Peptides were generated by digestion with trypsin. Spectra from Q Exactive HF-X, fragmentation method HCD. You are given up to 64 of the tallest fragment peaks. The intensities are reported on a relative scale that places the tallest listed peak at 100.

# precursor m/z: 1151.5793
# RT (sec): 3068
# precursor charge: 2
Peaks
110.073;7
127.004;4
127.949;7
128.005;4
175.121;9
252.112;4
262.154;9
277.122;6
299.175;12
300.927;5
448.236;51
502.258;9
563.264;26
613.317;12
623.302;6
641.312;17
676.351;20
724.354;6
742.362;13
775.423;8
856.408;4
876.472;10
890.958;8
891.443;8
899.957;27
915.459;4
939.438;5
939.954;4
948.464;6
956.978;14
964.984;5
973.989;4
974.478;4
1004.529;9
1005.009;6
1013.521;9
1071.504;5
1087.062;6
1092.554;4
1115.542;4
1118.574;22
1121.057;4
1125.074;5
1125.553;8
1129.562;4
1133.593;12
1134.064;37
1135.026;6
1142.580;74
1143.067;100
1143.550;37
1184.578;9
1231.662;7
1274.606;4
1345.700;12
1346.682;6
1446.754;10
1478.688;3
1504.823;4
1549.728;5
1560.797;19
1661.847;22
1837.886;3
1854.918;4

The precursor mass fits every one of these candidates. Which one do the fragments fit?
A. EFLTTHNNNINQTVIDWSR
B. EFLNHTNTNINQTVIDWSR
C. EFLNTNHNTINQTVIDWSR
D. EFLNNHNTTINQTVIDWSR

Result: B, EFLNHTNTNINQTVIDWSR.

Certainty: 0.99
Marked peaks: 110.073 [H immonium]; 175.121 [y1]; 252.112 [internal NH]; 262.154 [y2]; 277.122 [b2]; 448.236 [y3]; 563.264 [y4]; 613.317 [a5]; 623.302 [b5-18]; 641.312 [b5]; 676.351 [y5]; 724.354 [b6-18]; 742.362 [b6]; 775.423 [y6]; 856.408 [b7]; 876.472 [y7]; 890.958 [y15-18^2]; 891.443 [y15-17^2]; 899.957 [y15^2]; 939.438 [b8-18]; 948.464 [y16-17^2]; 956.978 [y16^2]; 1004.529 [y8]; 1005.009 [y17-17^2]; 1013.521 [y17^2]; 1071.504 [b9]; 1087.062 [y18^2]; 1118.574 [y9]; 1142.580 [precursor-18^2]; 1143.067 [precursor-17^2]; 1184.578 [b10]; 1231.662 [y10]; 1345.700 [y11]; 1446.754 [y12]; 1560.797 [y13]; 1661.847 [y14]; 1837.886 [b16-17]; 1854.918 [b16]